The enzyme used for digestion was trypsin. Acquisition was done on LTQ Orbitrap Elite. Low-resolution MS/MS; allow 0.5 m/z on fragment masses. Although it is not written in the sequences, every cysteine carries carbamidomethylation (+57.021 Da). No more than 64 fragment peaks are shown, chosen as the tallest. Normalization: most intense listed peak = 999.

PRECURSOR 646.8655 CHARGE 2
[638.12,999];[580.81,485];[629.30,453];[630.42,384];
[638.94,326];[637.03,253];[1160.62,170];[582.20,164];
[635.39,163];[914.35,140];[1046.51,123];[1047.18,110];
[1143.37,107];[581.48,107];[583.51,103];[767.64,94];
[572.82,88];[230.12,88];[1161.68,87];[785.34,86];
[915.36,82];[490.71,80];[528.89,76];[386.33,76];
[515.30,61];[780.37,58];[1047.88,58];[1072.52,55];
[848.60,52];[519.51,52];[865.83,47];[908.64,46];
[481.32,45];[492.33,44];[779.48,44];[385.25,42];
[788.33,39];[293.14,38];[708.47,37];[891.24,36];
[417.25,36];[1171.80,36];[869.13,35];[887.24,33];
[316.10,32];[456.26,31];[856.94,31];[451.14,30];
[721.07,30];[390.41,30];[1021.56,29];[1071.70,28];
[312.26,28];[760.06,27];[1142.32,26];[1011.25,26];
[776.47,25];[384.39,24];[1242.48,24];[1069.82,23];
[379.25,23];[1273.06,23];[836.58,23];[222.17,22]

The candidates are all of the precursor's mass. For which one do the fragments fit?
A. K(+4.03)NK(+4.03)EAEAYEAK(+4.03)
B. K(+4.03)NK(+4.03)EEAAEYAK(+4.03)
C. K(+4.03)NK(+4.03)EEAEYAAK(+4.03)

Answer: B (K(+4.03)NK(+4.03)EEAAEYAK(+4.03)).

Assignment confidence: firm, 99%
Ion assignments:
y2	222.17
y3	385.25
y5(2+)	293.14
y7	785.34
y8	914.35
y9	1046.51
y10	1160.62
y10(2+)	580.81
b3	379.25
b6	708.47
b7	779.48
b2-NH3	230.12
precursor-H2O(2+)	638.12
y8 isotope	915.36
y10 isotope	1161.68